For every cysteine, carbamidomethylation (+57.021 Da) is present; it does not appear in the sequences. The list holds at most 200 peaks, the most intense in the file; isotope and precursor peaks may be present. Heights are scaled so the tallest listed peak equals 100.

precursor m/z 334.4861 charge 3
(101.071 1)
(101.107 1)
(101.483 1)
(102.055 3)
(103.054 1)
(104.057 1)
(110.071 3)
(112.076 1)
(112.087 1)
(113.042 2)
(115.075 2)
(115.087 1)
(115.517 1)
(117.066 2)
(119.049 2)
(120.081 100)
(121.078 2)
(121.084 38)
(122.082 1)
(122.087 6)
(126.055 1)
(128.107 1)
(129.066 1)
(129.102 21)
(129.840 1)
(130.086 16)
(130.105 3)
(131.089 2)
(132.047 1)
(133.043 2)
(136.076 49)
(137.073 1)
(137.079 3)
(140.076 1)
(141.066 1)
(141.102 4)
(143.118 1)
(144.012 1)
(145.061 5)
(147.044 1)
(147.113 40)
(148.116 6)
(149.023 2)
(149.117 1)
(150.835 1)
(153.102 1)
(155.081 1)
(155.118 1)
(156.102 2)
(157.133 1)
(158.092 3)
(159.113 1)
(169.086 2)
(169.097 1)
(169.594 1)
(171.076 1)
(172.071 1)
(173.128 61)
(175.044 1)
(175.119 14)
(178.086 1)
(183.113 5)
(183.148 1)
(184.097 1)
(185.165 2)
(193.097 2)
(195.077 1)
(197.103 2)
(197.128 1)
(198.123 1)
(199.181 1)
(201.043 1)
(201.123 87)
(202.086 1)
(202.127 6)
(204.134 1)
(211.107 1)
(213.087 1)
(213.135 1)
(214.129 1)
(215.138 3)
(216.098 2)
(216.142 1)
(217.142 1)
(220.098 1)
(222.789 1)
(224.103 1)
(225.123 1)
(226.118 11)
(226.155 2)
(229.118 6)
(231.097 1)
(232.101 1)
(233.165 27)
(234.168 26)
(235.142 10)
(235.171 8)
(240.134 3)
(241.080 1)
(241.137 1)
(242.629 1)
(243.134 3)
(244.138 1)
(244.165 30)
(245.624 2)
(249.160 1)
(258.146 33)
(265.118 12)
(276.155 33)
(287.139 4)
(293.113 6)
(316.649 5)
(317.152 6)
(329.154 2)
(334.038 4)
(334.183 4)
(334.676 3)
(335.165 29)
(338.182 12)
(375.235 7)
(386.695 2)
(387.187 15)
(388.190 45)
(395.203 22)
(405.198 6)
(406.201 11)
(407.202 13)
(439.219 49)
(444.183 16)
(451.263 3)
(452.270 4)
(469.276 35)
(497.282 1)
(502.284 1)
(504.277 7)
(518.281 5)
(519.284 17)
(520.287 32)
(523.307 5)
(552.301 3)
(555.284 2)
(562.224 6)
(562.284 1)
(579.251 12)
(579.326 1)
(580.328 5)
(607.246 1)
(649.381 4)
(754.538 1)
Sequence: GRDDYGYR, 90%
Monoisotopic mass: 1000.4363 Da
Precursor mass error: +0.2 ppm
Bond coverage: 6 of 7
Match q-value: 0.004
Measured neutral mass: 1000.436 Da
Order taken from the database: G1-R2
Labelled peaks: 175.119 -> y1 | 338.182 -> y2 | 169.594 -> y2++ | 395.203 -> y3 | 214.129 -> b2 | 329.154 -> b3 | 444.183 -> b4 | 607.246 -> b5 | 158.092 -> y1-NH3 | 197.103 -> b2-NH3 | 579.251 -> a5 | 112.087 -> R-NH3 immonium | 136.076 -> Y immonium | 137.079 -> Y immonium iso1

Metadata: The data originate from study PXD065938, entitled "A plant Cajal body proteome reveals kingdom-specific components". The sample originates from Nicotiana benthamiana. Conditions of this sample: material: leaf nuclear fractions and isolated Cajal bodies; extract: fluorescence-activated sorted nuclei and particles, crosslink reversed; method: label-free, Orbitrap Exploris 480, top20 HCD; pooled peak list. The proteins had been digested by trypsin. These are deconvoluted peaks, so an ion of higher charge, the precursor included, can appear at its 1+ m/z.